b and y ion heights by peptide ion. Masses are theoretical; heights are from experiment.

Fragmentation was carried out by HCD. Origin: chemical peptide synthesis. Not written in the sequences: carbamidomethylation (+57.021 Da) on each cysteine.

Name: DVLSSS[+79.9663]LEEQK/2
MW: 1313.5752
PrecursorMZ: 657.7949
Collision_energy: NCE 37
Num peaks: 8
147.113 28 y1
215.103 100 b2
275.171 26 y2
328.187 15 b3
404.214 16 y3
533.257 28 y4
646.341 31 y5
987.403 15 y8

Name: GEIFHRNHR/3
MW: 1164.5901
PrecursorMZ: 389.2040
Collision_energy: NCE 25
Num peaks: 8
175.119 10 y1
187.071 18 b2
291.665 5 y4(2+)
360.194 25 y5(2+)
426.221 4 y3
433.728 90 y6(2+)
490.270 100 y7(2+)
554.792 3 y8(2+)

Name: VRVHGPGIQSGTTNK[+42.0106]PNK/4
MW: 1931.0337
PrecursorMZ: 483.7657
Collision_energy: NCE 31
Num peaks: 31
131.081 1 y2(2+)
147.113 14 y1
246.656 11 b4(2+)
256.177 2 b2
261.156 15 y2
264.661 3 y4(2+)
275.166 14 b5(2+)
315.519 2 b9(3+)
321.682 2 y5(2+)
352.204 41 b7(2+)
355.245 3 b3
358.208 100 y3
372.206 6 y6(2+)
397.219 3 b12(3+)
408.746 45 b8(2+)
451.241 2 y8(2+)
472.775 60 b9(2+)
492.304 43 b4
516.291 15 b10(2+)
525.618 2 b15(3+)
528.314 35 y4
544.802 19 b11(2+)
549.326 29 b5
595.325 7 b12(2+)
642.357 40 y5
702.871 26 b14(2+)
743.405 29 y6
816.484 19 b8
844.452 8 y7
944.542 6 b9
988.506 3 y9

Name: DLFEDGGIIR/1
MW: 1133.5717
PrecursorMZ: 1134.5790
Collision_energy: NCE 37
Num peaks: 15
175.119 37 y1
229.118 16 b2
288.203 6 y2
376.187 8 b3
401.287 2 y3
458.309 4 y4
505.229 4 b4
515.330 100 y5
620.256 1 b5
630.357 15 y6
677.278 1 b6
734.299 6 b7
759.400 2 y7
906.468 2 y8
1019.552 26 y9

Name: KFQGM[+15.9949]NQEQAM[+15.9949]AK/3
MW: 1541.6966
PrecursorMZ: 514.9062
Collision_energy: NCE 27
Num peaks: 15
147.113 12 y1
218.150 25 y2
282.644 7 y5(2+)
361.668 22 b6(2+)
365.185 19 y3
411.195 14 y7(2+)
425.697 12 b7(2+)
436.222 61 y4
490.219 24 b8(2+)
564.281 100 y5
693.324 69 y6
722.329 50 b6
821.382 37 y7
850.388 23 b7
979.430 8 b8

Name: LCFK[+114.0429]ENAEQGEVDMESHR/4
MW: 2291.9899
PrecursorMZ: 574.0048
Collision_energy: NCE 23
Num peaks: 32
175.119 4 y1
274.122 31 b2
330.150 5 y5(2+)
387.664 6 y6(2+)
396.689 4 b5(2+)
399.210 9 y3
421.190 5 b3
437.198 6 y7(2+)
439.523 5 y11(3+)
453.711 10 b6(2+)
489.229 13 b7(2+)
501.719 4 y8(2+)
528.253 9 y4
530.230 38 y9(2+)
553.750 13 b8(2+)
594.259 37 y10(2+)
617.780 5 b9(2+)
624.943 20 y15(3+)
658.780 39 y11(2+)
659.293 28 y5
663.328 5 b4
673.966 100 y16(3+)
694.299 17 y12(2+)
710.812 5 b11(2+)
727.309 27 y17(3+)
774.320 9 y6
792.371 5 b5
815.842 8 y14(2+)
817.859 4 b13(2+)
873.388 5 y7
1059.452 7 y9
1106.494 4 b8

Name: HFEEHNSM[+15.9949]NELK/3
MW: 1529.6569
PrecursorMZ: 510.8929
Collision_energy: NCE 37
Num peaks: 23
147.113 100 y1
260.197 70 y2
285.135 96 b2
340.643 63 b5(2+)
389.239 7 y3
397.664 68 b6(2+)
414.177 35 b3
441.180 69 b7(2+)
494.729 7 y8(2+)
503.282 16 y4
514.698 31 b8(2+)
543.220 95 b4
571.720 43 b9(2+)
623.772 1 y10(2+)
636.241 14 b10(2+)
650.318 6 y5
680.279 27 b5
697.306 7 y11(2+)
737.350 13 y6
794.322 15 b6
851.393 10 y7
881.354 4 b7
1028.389 2 b8

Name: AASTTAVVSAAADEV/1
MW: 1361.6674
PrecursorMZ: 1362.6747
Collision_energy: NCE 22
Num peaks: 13
503.246 7 b6
602.314 50 b7
662.299 24 y7
701.383 80 b8
761.368 46 y8
788.415 33 b9
859.452 51 b10
860.436 15 y9
930.489 100 b11
931.473 12 y10
1001.526 65 b12
1116.553 47 b13
1245.596 79 b14

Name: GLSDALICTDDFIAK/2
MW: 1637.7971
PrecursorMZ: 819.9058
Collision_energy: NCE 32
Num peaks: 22
147.113 9 y1
171.113 28 b2
218.150 24 y2
258.145 11 b3
331.234 15 y3
373.172 13 b4
444.209 38 b5
478.302 23 y4
485.221 2 y8(2+)
541.763 2 y9(2+)
557.293 30 b6
593.329 16 y5
670.377 5 b7
708.356 11 y6
791.395 2 y14(2+)
809.404 25 y7
969.435 100 y8
1082.519 79 y9
1195.603 30 y10
1266.640 9 y11
1381.667 5 y12
1468.699 6 y13

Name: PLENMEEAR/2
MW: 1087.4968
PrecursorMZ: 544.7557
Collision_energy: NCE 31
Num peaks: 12
175.119 15 y1
211.144 31 b2
246.156 18 y2
340.187 12 b3
375.199 7 y3
454.230 5 b4
504.241 13 y4
585.270 1 b5
635.282 15 y5
749.325 39 y6
878.367 100 y7
991.451 50 y8

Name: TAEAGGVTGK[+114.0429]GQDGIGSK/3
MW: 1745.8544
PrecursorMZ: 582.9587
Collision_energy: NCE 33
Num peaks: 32
147.113 10 y1
173.092 100 b2
234.145 9 y2
291.166 41 y3
302.135 26 b3
373.172 5 b4
404.250 6 y4
461.272 30 y5
487.215 2 b6
493.749 1 b10(2+)
502.262 11 y9(2+)
522.259 2 b11(2+)
530.773 15 y10(2+)
576.299 20 y6
581.297 36 y11(2+)
586.283 5 b7
630.831 14 y12(2+)
659.341 11 y13(2+)
687.331 5 b8
687.852 23 y14(2+)
704.357 9 y7
723.371 25 y15(2+)
744.352 6 b9
761.379 77 y8
787.892 15 y16(2+)
823.411 5 y17(2+)
1003.517 11 y9
1043.512 3 b11
1060.538 35 y10
1161.586 36 y11
1260.654 2 y12
1374.697 2 y14

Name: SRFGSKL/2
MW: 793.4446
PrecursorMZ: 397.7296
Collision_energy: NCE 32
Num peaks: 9
132.102 35 y1
244.140 23 b2
260.197 11 y2
332.182 7 b6(2+)
391.209 8 b3
448.230 33 b4
535.262 100 b5
551.319 5 y5
663.357 66 b6

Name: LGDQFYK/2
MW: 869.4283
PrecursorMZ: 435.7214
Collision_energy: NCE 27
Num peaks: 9
147.113 6 y1
171.113 9 b2
286.140 2 b3
310.176 9 y2
414.198 1 b4
457.245 6 y3
585.303 9 y4
700.330 21 y5
757.352 100 y6